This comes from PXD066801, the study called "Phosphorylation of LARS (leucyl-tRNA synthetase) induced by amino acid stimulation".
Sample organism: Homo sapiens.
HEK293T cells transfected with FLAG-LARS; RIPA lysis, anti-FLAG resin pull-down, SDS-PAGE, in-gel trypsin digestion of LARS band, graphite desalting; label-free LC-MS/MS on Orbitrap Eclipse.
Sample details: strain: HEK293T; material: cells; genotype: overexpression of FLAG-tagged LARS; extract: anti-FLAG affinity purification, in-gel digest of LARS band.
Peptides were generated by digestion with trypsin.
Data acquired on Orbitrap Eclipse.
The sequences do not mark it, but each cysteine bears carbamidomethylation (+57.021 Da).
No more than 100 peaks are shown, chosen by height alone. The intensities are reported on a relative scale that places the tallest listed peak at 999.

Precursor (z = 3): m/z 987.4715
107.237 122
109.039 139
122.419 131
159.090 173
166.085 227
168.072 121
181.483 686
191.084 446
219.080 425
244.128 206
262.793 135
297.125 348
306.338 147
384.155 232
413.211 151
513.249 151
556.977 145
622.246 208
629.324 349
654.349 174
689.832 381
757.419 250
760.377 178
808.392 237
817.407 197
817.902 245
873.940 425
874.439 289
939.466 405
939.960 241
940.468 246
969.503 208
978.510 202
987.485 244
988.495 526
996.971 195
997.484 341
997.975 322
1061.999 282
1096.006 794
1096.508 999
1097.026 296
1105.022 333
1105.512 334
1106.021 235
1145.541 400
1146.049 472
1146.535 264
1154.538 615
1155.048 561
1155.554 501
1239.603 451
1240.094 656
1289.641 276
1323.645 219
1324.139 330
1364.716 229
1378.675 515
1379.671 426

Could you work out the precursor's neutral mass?
2959.393 Da. Working: subtract the proton mass 1.00728 from the m/z, then multiply by 3.

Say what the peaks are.
166.085 y1+ +F, 297.125 y2+ +M, 384.155 y3+ +S, 629.324 b5+, 757.419 b6+ +K, 969.503 b8+ +PD, 1378.675 b11+ +FFD, 689.832 b11++, 817.407 b14++ +PAS, 873.940 b15++ +I, 939.466 b16++ +M, 996.971 b17++ +D, 1105.022 b19++ +ES, 1154.538 b20++ +V, 1239.603 b22++ +LG, 808.392 b14-H2O++, 1096.006 b19-H2O++, 1145.541 b20-H2O++, 1323.645 b24-H2O++, 191.084 int. SM-CO, 219.080 int. SM, 244.128 int. GVS, 622.246 int. PDFFD, 817.902 b14++ iso1, 874.439 b15++ iso1, 939.960 b16++ iso1, 940.468 b16++ iso2, 1096.508 b19-H2O++ iso1, 1146.049 b20-H2O++ iso1, 1155.048 b20++ iso1, 1155.554 b20++ iso2, 1240.094 b22++ iso1, 1324.139 b24-H2O++ iso1, 1379.671 b11+ iso1

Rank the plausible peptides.
ERTELKPDFFDPASIMDESVLGVSMF (very high, 99%)

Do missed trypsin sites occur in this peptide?
Yes; the enzyme missed 1, after R2.

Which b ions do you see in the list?
b5, b6, b8, b11, b14, b15, b16, b17, b19, b20 and b22.

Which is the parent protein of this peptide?
Cohesin subunit SA-2 (STAG2, Q8N3U4), residues 1206 to 1231.

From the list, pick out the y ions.
y1, y2 and y3.